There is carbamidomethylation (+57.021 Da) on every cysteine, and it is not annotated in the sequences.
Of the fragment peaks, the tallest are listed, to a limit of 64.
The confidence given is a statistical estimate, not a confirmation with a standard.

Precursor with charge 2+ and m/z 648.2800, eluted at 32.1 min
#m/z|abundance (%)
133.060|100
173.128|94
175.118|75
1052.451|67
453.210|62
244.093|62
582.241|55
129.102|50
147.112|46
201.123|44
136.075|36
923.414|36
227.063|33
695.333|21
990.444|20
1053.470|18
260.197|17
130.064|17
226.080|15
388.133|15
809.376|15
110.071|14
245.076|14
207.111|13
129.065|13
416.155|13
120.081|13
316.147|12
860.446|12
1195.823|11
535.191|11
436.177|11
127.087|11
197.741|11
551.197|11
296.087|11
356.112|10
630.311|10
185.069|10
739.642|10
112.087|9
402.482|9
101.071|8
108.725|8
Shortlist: {"DQENNIEYDR": "99%"}
Monoisotopic mass: 1294.5426 Da; Mass error: +2.2 ppm; Share of listed intensity explained: 45%; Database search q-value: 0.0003; From protein: Sterol esterase 2 (YEH2, Q07950); Protein positions: 85-94; Stretches of unproven order: D1-Q2, Y8-D9
Fragment assignments: immonium Q 101.071, immonium R-NH3 112.087, immonium Y 136.075, y(1) 175.118, b(2)-H2O 226.080, b(2)-NH3 227.063, b(2) 244.093, b(3)-NH3 356.112, y(3)-NH3 436.177, y(3) 453.210, y(4) 582.241, y(5) 695.333, y(6) 809.376, y(7) 923.414, y(8) 1052.451

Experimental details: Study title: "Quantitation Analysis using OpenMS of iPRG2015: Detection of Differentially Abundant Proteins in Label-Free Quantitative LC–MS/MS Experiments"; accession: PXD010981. The sample derives from Saccharomyces cerevisiae. The sample: strain: S288c (ATCC 204508); material: tryptic digest of whole cells with spiked-in protein digests; spike-in mixture: sample 1. Cleaved with trypsin. Setup: Q Exactive, HCD.